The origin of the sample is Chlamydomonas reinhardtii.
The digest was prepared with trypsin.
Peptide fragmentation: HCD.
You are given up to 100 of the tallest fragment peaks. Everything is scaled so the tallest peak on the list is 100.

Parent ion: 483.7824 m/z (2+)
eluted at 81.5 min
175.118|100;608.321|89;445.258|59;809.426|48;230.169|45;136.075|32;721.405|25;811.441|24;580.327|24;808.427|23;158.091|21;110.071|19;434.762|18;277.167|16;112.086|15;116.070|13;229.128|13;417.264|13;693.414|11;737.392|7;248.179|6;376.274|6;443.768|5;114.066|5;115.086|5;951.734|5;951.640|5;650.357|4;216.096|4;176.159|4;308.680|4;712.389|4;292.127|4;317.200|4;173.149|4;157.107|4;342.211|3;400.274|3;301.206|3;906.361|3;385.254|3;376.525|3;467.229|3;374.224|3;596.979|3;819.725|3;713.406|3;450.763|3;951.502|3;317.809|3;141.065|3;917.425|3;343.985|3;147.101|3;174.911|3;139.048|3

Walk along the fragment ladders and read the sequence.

Charge 2+ and m/z 483.7824 put the neutral mass of the precursor at 965.550 Da.

b series, N-terminal end first, starting from the mass of a proton (1.007):
b1 317.200: +316.193 = S with the terminal +229.16
b2 374.224: +57.024 = G
b3 445.258: +71.034 = A
b4 608.321: +163.063 = Y
b5 721.405: +113.084 = L/I
Taking water and the last b ion from MH+ leaves 227.14 = a gap, perhaps A + R, or L/I + N, or Q + V

Combined: [+229.1629]-SGAYL(227.14 Da). These steps give only the mass of each gap. Read L as L or I.

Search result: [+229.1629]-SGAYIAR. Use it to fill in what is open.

227.14 = AR (calculated 227.138)
Whole peptide: calculated 965.550 Da, measured 965.550.

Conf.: high, 95%
Peak identities: {"y1": 175.118, "b4": 608.321, "b3": 445.258, "tag ion": 230.169, "immonium Y": 136.075, "b5": 721.405, "a4": 580.327, "y1-NH3": 158.091, "immonium R-NH3": 112.086, "y2-NH3": 229.128, "a3": 417.264, "a5": 693.414, "y6": 650.357, "int(GAY)": 292.127, "b1": 317.200, "y1-H2O": 157.107, "y3-NH3": 342.211, "b2": 374.224}